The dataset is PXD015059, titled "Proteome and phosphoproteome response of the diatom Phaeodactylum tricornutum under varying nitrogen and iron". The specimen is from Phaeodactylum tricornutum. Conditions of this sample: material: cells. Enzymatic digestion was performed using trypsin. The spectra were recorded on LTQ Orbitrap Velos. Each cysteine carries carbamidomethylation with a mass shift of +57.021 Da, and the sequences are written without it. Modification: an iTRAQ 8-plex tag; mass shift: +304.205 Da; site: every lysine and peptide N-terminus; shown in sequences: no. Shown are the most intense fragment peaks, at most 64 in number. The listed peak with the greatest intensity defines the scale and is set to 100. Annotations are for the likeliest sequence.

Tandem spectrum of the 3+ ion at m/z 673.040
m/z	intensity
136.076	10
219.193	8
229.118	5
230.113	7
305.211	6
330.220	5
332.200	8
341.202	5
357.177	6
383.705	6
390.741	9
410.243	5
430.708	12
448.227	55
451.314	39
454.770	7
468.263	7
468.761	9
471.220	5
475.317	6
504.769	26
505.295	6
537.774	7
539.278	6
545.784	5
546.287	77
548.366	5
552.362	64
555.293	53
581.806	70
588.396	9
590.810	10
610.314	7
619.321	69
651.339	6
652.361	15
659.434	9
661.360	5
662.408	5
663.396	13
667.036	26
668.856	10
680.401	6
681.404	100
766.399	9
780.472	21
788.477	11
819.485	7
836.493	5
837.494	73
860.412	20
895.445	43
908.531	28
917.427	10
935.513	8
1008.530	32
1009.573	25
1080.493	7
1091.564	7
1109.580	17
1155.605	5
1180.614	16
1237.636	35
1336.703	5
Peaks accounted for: 451.314 = y1+ +K, 552.362 = y2+ +T, 681.404 = y3+ +E, 341.202 = y3++, 780.472 = y4+ +V, 390.741 = y4++, 837.494 = y5+ +G, 908.531 = y6+ +A, 454.770 = y6++, 1009.573 = y7+ +T, 505.295 = y7++, 539.278 = b2+ +SM(ox), 652.361 = b3+ +I, 766.399 = b4+ +N, 895.445 = b5+ +E, 1008.530 = b6+ +L, 1109.580 = b7+ +T, 1180.614 = b8+ +A, 1237.636 = b9+ +G, 1336.703 = b10+ +V, 663.396 = y3-H2O+, 332.200 = y3-H2O++, 819.485 = y5-H2O+, 410.243 = y5-H2O++, 1091.564 = b7-H2O+, 667.036 = p-H2O+++, 229.118 = VE internal, 230.113 = TAG internal, 357.177 = INE internal, 305.211 = whole tag
Candidate peptides:
- SM(ox)INELTAGVETK, 99%
Elemental formula: C72[13C]14H149N21[15N]2O29S
Calculated mass: 2016.1023 Da
Matched intensity: 53%
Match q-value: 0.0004
Source protein: Uncharacterized protein (PHATRDRAFT_54686, B7G2A6)
Species: Phaeodactylum tricornutum
Measured neutral mass: 2016.098 Da
Order not fixed by the main ion series: S1-M2